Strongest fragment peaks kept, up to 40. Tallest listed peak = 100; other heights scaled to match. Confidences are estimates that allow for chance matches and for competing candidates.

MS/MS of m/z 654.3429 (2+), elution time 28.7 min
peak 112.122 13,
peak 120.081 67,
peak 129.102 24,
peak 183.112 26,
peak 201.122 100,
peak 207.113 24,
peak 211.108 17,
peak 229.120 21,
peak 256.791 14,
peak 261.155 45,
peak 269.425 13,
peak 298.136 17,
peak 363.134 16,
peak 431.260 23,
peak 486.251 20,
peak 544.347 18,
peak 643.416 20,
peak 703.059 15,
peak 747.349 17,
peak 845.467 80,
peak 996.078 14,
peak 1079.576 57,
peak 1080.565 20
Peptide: EVSFSDVLAVNK
Confidence in the match: 99%
Modifications: none
Calculated monoisotopic mass: 1306.6769 Da
Bond coverage: 6 of 11
Protein's organism: Eubacterium maltosivorans
Matched peaks:
120.081,imm(F)
129.102,y1-H2O
201.122,a2
211.108,b2-H2O
229.120,b2
261.155,y2
298.136,b3-H2O
431.260,y4
544.347,y5
643.416,y6
845.467,y8
1079.576,y10

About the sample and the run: Biological source: Eubacterium maltosivorans. Sample conditions: material: cells; medium: basal medium with 2.5 g/L peptone and 2.5 g/L yeast extract; time: late exponential phase. Digested with trypsin. These are HCD spectra acquired on Orbitrap Exploris 480.